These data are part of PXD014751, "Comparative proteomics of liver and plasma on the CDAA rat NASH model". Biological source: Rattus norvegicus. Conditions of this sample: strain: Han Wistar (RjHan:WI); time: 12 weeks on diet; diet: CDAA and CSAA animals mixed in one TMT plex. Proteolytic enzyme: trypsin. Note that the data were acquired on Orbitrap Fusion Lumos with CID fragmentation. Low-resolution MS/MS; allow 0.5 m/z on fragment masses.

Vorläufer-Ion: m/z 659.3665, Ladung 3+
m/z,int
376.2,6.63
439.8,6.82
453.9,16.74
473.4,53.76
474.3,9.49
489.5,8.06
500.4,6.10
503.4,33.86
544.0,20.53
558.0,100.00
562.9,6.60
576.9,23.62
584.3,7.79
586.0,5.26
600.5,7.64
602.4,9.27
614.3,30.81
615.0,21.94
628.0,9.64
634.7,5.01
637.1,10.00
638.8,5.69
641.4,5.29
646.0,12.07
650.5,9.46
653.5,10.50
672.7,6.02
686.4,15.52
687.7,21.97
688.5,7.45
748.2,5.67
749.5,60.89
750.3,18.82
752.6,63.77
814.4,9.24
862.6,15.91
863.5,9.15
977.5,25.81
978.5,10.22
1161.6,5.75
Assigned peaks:
mz,ion
376.2,y(1)+
473.4,y(2)+
474.3,y(2)+ isotope
489.5,b(6)++
500.4,y(6)++
558.0,b(7)++
584.3,y(3)-H2O+
602.4,y(3)+
614.3,b(8)++
646.0,y(8)++
653.5,p-H2O+++
686.4,b(4)+
687.7,b(9)++
749.5,y(4)+
750.3,y(4)+ isotope
752.6,b(10)++
814.4,b(5)+
862.6,y(5)+
863.5,y(5)+ isotope
977.5,b(6)+
978.5,b(6)+ isotope
Interpretation: (+229.16)-DILDQYHIFEPK(+229.16), 99%
Formula: C87[13C]8H144N18[15N]2O25
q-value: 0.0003
Cleavage: one end was not made by the enzyme